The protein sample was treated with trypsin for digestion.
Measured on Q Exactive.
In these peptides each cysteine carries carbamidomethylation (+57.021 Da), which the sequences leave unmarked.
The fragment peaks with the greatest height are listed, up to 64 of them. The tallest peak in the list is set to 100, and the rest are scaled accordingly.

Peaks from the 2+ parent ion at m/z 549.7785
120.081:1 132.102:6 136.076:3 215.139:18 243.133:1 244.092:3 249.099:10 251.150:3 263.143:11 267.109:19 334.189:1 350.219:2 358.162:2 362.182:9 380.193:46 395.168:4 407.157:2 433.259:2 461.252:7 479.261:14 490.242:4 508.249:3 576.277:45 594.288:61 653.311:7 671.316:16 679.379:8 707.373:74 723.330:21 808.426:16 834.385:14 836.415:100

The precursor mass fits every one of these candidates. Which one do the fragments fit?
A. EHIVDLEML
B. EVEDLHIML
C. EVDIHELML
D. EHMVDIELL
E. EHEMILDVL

The answer is A, EHIVDLEML. How many b and y ions does each candidate match? 8 for A, 5 for B, 5 for C, 2 for D and 2 for E.

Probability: 99%
Peak annotations:
* 836.415 = b7
* 707.373 = b6
* 594.288 = b5
* 380.193 = b3
* 576.277 = b5-H2O
* 267.109 = b2
* 215.139 = int LE-CO
* 808.426 = a7
* 479.261 = b4
* 263.143 = y2
* 249.099 = b2-H2O
* 362.182 = b3-H2O
* 679.379 = a6
* 461.252 = b4-H2O
* 132.102 = y1
* 251.150 = int HI
* 350.219 = int HIV
* 358.162 = int DLE
* 243.133 = int LE